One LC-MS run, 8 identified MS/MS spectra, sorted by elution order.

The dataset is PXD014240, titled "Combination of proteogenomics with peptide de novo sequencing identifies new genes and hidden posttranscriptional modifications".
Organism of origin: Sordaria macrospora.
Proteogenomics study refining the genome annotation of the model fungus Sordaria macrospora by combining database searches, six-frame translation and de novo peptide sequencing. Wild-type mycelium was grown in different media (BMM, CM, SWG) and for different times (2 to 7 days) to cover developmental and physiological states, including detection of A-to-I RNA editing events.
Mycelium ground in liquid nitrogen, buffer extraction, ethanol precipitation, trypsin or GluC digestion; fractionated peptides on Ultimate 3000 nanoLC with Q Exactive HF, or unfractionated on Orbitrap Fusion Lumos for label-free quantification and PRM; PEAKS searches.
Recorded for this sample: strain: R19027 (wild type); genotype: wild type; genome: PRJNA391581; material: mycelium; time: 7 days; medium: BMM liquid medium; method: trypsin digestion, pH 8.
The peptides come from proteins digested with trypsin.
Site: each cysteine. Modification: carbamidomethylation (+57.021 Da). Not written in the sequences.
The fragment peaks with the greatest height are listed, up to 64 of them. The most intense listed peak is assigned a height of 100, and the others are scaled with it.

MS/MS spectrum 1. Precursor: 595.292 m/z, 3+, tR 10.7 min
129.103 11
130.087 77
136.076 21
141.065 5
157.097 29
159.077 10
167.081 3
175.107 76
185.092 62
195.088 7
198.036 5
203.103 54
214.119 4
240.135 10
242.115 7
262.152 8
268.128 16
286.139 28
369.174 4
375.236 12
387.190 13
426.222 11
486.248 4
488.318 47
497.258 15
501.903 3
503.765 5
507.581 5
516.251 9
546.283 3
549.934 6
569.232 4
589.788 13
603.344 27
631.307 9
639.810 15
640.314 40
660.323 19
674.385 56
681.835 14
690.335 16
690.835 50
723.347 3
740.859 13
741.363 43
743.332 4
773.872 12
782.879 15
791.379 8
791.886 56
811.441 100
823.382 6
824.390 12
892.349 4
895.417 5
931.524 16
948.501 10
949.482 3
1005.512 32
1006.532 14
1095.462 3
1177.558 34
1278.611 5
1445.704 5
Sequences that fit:
- TTTTTTGDGHHADILSR - very strong
Modified residues: none
Formula: C72H118N24O29
Theoretical neutral mass: 1782.8497 Da
From protein: WW domain-containing protein (SMACR_12886, A0A8S8ZYV8)
Identified fragments: 141.065 [TG-H2O internal], 159.077 [TG internal], 175.107 [a2], 185.092 [b2-H2O], 195.088 [GH internal], 203.103 [b2], 262.152 [y2], 286.139 [b3-H2O], 375.236 [y3], 387.190 [b4-H2O], 488.318 [y4], 603.344 [y5], 631.307 [y12-NH3(2+)], 639.810 [y12(2+)], 674.385 [y6], 690.335 [y13(2+)], 740.859 [y14(2+)], 782.879 [y15-NH3(2+)], 791.379 [y15(2+)], 811.441 [y7], 948.501 [y8], 1005.512 [y9], 1177.558 [y11], 1278.611 [y12]

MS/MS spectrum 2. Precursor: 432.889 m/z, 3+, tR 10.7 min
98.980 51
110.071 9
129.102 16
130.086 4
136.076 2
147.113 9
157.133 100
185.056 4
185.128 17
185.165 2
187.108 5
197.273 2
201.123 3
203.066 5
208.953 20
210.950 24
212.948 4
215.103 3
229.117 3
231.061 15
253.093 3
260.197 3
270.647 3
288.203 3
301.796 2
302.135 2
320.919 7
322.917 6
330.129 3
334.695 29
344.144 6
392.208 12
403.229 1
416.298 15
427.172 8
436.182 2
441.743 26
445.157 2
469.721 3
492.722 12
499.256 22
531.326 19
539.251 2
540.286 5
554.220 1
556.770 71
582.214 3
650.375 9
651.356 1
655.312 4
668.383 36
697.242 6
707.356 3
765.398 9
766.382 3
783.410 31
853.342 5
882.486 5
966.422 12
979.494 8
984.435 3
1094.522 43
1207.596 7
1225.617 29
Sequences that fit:
- ALDDVDHDRIK - very strong
Modified residues: none
Formula: C54H89N17O20
Theoretical neutral mass: 1295.6470 Da
From protein: Uncharacterized protein (SMACR_03336, A0A8S8ZG01)
Identified fragments: 110.071 [immonium H], 129.102 [y1-H2O], 130.086 [y1-NH3], 147.113 [y1], 157.133 [a2], 185.128 [b2], 187.108 [DV-CO internal], 201.123 [LD-CO internal], 203.066 [DD-CO internal], 215.103 [DV internal], 229.117 [LD internal], 231.061 [DD internal], 253.093 [DH internal], 260.197 [y2], 330.129 [DDV internal], 334.695 [y5(2+)], 344.144 [LDD internal], 392.208 [y6(2+)], 416.298 [y3], 441.743 [y7(2+)], 445.157 [DDVD internal], 499.256 [y8(2+)], 531.326 [y4], 556.770 [y9(2+)], 650.375 [y5-H2O], 651.356 [y5-NH3], 668.383 [y5], 765.398 [y6-H2O], 766.382 [y6-NH3], 783.410 [y6], 882.486 [y7], 979.494 [y8-H2O], 1094.522 [y9-H2O], 1207.596 [y10-H2O], 1225.617 [y10]

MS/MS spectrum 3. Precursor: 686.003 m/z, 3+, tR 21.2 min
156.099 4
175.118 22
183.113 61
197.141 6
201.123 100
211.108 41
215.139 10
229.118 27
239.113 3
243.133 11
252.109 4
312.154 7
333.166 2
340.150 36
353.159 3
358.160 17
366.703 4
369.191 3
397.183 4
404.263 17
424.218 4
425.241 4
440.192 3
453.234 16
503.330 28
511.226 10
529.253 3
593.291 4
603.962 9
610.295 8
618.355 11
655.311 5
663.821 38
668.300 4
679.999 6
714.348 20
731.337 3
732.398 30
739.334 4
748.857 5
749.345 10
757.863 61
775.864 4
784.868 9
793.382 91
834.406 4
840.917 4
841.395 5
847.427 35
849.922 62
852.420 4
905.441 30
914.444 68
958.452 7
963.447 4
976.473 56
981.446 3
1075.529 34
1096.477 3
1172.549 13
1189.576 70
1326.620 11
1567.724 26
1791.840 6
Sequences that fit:
- EVELASTHNVEDNDVTKR - very strong
Modified residues: none
Formula: C84H138N26O34
Theoretical neutral mass: 2054.9869 Da
From protein: Tetratricopeptide SHNi-TPR domain-containing protein (SMACR_07816, A0A8S8ZRA2)
Identified fragments: 175.118 [y1], 201.123 [a2], 211.108 [b2-H2O], 215.139 [EL-CO internal], 229.118 [b2], 239.113 [TH internal], 243.133 [EL internal], 252.109 [HN internal], 340.150 [b3-H2O], 353.159 [THN internal], 358.160 [b3], 366.703 [y6(2+)], 397.183 [ASTH internal], 404.263 [y3], 424.218 [y7(2+)], 440.192 [STHN internal], 453.234 [b4-H2O], 503.330 [y4], 618.355 [y5], 655.311 [y11-NH3(2+)], 663.821 [y11(2+)], 679.999 [precursor-H2O(3+)], 714.348 [y12(2+)], 732.398 [y6], 748.857 [y13-H2O(2+)], 749.345 [y13-NH3(2+)], 757.863 [y13(2+)], 784.868 [y14-NH3(2+)], 793.382 [y14(2+)], 840.917 [y15-H2O(2+)], 847.427 [y7], 849.922 [y15(2+)], 905.441 [y16-H2O(2+)], 914.444 [y16(2+)], 958.452 [y8-H2O], 963.447 [b9-H2O], 976.473 [y8], 1075.529 [y9], 1172.549 [y10-NH3], 1189.576 [y10]

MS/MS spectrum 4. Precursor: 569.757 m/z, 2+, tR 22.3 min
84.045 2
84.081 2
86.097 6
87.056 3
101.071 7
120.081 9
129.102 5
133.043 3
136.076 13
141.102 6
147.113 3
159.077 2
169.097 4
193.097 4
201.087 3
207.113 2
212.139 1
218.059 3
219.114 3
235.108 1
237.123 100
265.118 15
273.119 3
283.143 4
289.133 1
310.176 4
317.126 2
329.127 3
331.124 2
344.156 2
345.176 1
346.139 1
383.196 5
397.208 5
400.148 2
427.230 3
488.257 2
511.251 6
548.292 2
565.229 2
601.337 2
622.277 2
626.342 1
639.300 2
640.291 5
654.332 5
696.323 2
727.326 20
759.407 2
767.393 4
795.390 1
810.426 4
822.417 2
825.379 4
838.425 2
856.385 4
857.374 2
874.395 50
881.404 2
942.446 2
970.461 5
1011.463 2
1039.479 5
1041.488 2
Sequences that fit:
- TYFSENSYK - very strong
Modified residues: none
Formula: C52H71N11O18
Theoretical neutral mass: 1137.4979 Da
From protein: C2H2-type domain-containing protein (SMACR_01085, A0A8S8ZZ38)
Identified fragments: 84.045 [immonium E-H2O], 84.081 [immonium K-NH3], 87.056 [immonium N], 120.081 [immonium F], 129.102 [y1-H2O], 136.076 [immonium Y], 147.113 [y1], 207.113 [FS-CO internal], 235.108 [FS internal], 237.123 [a2], 265.118 [b2], 310.176 [y2], 331.124 [SEN internal], 397.208 [y3], 511.251 [y4], 622.277 [y5-H2O], 640.291 [y5], 727.326 [y6], 856.385 [y7-H2O], 857.374 [y7-NH3], 874.395 [y7]

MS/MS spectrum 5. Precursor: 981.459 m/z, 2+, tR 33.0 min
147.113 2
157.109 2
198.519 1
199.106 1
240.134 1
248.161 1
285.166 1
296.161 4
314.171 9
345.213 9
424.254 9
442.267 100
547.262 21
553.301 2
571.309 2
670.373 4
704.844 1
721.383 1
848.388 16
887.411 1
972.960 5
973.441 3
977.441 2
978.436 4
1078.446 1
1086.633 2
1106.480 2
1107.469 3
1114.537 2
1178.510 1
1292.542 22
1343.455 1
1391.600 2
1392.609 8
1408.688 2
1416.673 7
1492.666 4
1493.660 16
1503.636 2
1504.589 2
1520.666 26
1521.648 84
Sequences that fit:
- RQFDSVDEEADVEPPTK - very strong
Modified residues: none
Formula: C83H128N22O33
Theoretical neutral mass: 1960.9014 Da
From protein: J domain-containing protein (SMACR_01211, A0A8S8ZQ27)
Identified fragments: 147.113 [y1], 199.106 [PT internal], 248.161 [y2], 285.166 [b2], 296.161 [PPT internal], 345.213 [y3], 424.254 [y4-H2O], 442.267 [y4], 547.262 [b4], 553.301 [y5-H2O], 571.309 [y5], 670.373 [y6], 848.388 [b7], 972.960 [precursor-NH3(2+)], 977.441 [b8], 1106.480 [b9], 1114.537 [y10], 1292.542 [b11], 1391.600 [b12], 1492.666 [a13], 1503.636 [b13-NH3], 1520.666 [b13]

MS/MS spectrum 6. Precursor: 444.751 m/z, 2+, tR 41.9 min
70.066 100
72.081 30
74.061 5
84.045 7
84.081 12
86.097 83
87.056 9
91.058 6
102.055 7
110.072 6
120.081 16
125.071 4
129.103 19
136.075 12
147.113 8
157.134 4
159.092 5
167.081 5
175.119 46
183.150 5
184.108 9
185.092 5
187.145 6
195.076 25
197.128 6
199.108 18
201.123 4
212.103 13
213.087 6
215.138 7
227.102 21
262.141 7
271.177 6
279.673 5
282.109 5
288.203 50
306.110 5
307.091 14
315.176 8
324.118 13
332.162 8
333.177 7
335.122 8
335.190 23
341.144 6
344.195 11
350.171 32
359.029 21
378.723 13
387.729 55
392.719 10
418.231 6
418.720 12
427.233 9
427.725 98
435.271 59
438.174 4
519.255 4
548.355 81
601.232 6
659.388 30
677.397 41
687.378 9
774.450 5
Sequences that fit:
- NPELFLR - very strong
Modified residues: none
Formula: C41H65N11O11
Theoretical neutral mass: 887.4865 Da
From protein: AAA+ ATPase domain-containing protein (SMACR_00315, A0A8S9A1C7)
Identified fragments: 70.066 [immonium P], 84.045 [immonium E-H2O], 86.097 [immonium L/I], 87.056 [a1], 102.055 [immonium E], 120.081 [immonium F], 175.119 [y1], 184.108 [a2], 195.076 [b2-NH3], 199.108 [PE-CO internal], 212.103 [b2], 227.102 [PE internal], 271.177 [y2-NH3], 288.203 [y2], 324.118 [b3-NH3], 341.144 [b3], 378.723 [y6-H2O(2+)], 387.729 [y6(2+)], 435.271 [y3], 548.355 [y4], 659.388 [y5-H2O], 677.397 [y5], 774.450 [y6]
Likely interfering peptide: DAHNYIVWADK (3+), giving 147.113 [y1], 262.141 [y2], 333.177 [y3], 438.174 [b4], 519.255 [y4], 601.232 [b5]

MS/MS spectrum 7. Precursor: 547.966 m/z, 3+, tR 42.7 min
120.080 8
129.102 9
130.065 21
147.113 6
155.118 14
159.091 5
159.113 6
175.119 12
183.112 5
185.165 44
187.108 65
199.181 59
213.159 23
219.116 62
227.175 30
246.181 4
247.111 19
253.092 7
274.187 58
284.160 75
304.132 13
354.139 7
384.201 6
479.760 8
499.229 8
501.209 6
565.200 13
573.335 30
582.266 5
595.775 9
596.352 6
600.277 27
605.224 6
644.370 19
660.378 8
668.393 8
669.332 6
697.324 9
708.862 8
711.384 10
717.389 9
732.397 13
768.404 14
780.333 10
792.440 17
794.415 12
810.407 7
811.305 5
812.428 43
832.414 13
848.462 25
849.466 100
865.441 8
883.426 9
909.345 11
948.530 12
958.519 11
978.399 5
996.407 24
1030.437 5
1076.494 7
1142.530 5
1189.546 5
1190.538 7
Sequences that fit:
- LLLLNDQDAKEDVR - strong
Modified residues: none
Formula: C70H120N20O25
Theoretical neutral mass: 1640.8733 Da
From protein: Actin-like ATPase domain-containing protein (SMACR_05288, A0A8S8ZKZ6)
Identified fragments: 175.119 [y1], 199.181 [a2], 227.175 [b2], 274.187 [y2], 717.389 [y6], 832.414 [y7], 1189.546 [y10]

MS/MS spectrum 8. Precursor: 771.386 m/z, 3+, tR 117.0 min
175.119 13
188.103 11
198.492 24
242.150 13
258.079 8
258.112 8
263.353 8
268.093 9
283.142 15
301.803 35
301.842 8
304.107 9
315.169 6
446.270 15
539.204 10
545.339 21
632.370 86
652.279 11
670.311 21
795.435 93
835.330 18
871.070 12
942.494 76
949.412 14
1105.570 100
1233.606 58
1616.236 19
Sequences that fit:
- NTCYLNSILQYFYSVTAVR - very strong
Modified residues: only the fixed ones
Formula: C105H158N26O31S
Theoretical neutral mass: 2311.1307 Da
From protein: ubiquitinyl hydrolase 1 (SMACR_08750, A0A8S9A009)
Identified fragments: 175.119 [y1], 188.103 [a2], 242.150 [LQ internal], 446.270 [y4], 545.339 [y5], 632.370 [y6], 652.279 [b5], 795.435 [y7], 835.330 [b7-H2O], 942.494 [y8], 949.412 [b8-NH3], 1105.570 [y9], 1233.606 [y10]